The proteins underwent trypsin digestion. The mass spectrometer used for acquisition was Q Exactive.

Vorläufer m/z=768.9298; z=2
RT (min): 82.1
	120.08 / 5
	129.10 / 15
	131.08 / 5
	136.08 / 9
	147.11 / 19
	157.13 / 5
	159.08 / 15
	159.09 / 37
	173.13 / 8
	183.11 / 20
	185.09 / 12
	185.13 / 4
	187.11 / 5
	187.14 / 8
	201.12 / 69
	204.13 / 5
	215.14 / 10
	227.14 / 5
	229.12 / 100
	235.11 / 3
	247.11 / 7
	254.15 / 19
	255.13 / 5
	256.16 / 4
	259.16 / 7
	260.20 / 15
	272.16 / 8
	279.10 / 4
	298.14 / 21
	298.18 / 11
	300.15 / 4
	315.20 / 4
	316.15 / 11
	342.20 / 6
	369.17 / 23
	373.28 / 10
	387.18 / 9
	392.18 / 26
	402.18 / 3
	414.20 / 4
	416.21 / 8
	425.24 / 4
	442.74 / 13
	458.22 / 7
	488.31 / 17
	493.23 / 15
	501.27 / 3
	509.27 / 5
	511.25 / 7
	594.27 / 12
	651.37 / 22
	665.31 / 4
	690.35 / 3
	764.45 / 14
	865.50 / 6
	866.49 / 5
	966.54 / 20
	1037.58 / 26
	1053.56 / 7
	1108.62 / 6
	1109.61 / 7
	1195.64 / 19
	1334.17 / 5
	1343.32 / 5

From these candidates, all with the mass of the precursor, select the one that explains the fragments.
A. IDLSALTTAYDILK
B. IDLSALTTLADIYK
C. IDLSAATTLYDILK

C, sequence IDLSAATTLYDILK.

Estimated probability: 99%
Identified fragments:
y1+ 147.11
y2+ 260.20
y3+ 373.28
y4+ 488.31
y5+ 651.37
y6+ 764.45
y7+ 865.50
y8+ 966.54
y9+ 1037.58
y10+ 1108.62
y11+ 1195.64
b2+ 229.12
b3+ 342.20
y1-H2O+ 129.10
a2+ 201.12
int. SA-CO 131.08
int. SA 159.08
int. TL-CO 187.14
int. TL 215.14
int. LSA-H2O 254.15
int. LSA 272.16
int. YD 279.10
int. DLS-H2O 298.14
int. DLS 316.15
int. DLSA 387.18
int. LYD 392.18
int. TLYD 493.23
imm Y 136.08